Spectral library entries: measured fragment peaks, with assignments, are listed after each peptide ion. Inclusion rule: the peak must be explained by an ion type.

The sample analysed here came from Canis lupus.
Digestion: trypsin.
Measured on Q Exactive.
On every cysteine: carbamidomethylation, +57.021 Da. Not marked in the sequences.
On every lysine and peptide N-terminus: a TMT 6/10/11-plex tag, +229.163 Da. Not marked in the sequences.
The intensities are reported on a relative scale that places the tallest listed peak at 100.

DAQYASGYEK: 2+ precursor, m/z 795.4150
101.07	3	imm Q
136.08	7	imm Y
200.10	3	int. AQ
230.17	100	intact tag
345.20	58	b1
363.17	3	int. AQY
376.28	52	y1
388.24	19	a2
416.23	37	b2
505.32	17	y2
516.30	18	a3
544.29	61	b3
579.29	8	y8-NH3++
668.38	10	y3
679.36	17	a4
707.36	35	b4
725.40	21	y4
750.40	4	a5
778.39	27	b5
786.41	10	precursor-H2O++
786.90	14	precursor-NH3++
812.44	30	y5
837.43	3	a6
865.43	15	b6
866.44	5	y6-NH3
883.47	30	y6
922.44	12	b7
1046.54	22	y7
1057.52	7	a8
1085.51	10	b8
1157.57	3	y8-NH3
1174.60	9	y8
1214.55	11	b9
1245.63	16	y9
Confidence: very high

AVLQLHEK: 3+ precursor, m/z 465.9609
101.07	17	imm Q
102.05	5	imm E
110.07	100	imm H
230.17	71	intact tag
239.11	2	int. HE-CO
242.15	2	int. LQ
251.15	3	int. LH
267.11	5	int. HE
273.21	3	a1
301.21	13	b1
321.69	26	y3++
372.28	6	a2
376.28	41	y1
378.23	2	y4++
400.28	37	b2
459.96	2	precursor-H2O+++
460.29	3	precursor-NH3+++
485.37	3	a3
487.31	5	y2-H2O
505.32	49	y2
513.36	37	b3
613.42	6	a4
641.42	41	b4
642.37	22	y3
726.51	2	a5
754.50	15	b5
Confidence: very high

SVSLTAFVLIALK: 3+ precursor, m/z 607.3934
120.08	100	imm F
157.13	4	int. IA-CO
185.13	3	int. IA
230.17	30	intact tag
376.28	50	y1
489.36	35	y2
503.30	4	b3
560.40	44	y3
616.39	5	b4
673.48	18	y4
699.42	9	b5-H2O
717.43	11	b5
770.45	8	b6-H2O
786.56	9	y5
788.47	39	b6
907.55	4	a7
935.54	29	b7
1034.62	13	b8
1147.68	5	b9
Confidence: very high

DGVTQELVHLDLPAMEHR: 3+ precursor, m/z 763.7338
101.07	5	imm Q
102.05	9	imm E
110.07	100	imm H
158.09	3	y1-NH3
175.12	22	y1
212.10	3	int. TQ-H2O
223.16	9	int. HL-CO
230.11	3	int. TQ
230.17	30	intact tag
237.13	4	int. VH
251.15	8	int. HL
258.11	4	int. QE
295.15	4	y2-NH3
312.18	20	y2
366.18	7	int. HLD
473.29	7	a3
479.26	3	int. ELVH
501.29	12	b3
602.33	9	b4
604.83	10	b9++
609.81	7	y10++
661.37	3	b10++
718.88	16	b11++
723.32	3	y6-NH3
730.39	12	b5
740.35	25	y6
775.43	3	b12++
831.44	5	a6
853.44	21	y7
859.44	40	b6
944.52	4	a7
968.46	21	y8
972.52	26	b7
1071.59	21	b8
1081.55	17	y9
1218.60	11	y10
Confidence: very high